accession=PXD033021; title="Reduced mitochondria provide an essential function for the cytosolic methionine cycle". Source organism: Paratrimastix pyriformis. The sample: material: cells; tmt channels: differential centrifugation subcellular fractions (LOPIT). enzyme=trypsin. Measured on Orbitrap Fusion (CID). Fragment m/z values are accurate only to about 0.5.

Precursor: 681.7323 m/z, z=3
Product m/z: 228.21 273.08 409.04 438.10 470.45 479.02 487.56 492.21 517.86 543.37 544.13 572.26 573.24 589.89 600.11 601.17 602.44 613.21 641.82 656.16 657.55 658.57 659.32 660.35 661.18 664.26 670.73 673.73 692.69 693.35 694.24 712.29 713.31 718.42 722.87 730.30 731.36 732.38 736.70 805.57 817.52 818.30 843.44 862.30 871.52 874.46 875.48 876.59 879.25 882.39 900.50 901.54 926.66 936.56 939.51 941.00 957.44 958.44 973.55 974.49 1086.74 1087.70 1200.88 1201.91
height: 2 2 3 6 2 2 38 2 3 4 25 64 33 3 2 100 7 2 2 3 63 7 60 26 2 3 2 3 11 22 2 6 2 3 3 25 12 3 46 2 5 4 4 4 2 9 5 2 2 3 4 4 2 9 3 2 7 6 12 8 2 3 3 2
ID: [TMT6plex]-FDLLVGVLGGLASPTAQR (confidence 99%)
Molecular formula: C90[13C]4H156N23[15N]O26
Explained intensity: 71%
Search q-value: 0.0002
Organism: Paratrimastix pyriformis
Order not fixed by the main ion series: F1-D2, P14-R18
Ion assignments: b2 = 492.21, b8^2 = 544.13, y5 = 572.26, b10^2 = 601.17, b11^2 = 657.55, y6 = 659.32, y6 iso1 = 660.35, b12^2 = 693.35, y7-H2O = 712.29, b4 = 718.42, y7 = 730.30, y7 iso1 = 731.36, b13^2 = 736.70, b5 = 817.52, y8 = 843.44, b6 = 874.46, b6 iso1 = 875.48, y9-H2O = 882.39, y9 = 900.50, y10 = 957.44, b7 = 973.55, b7 iso1 = 974.49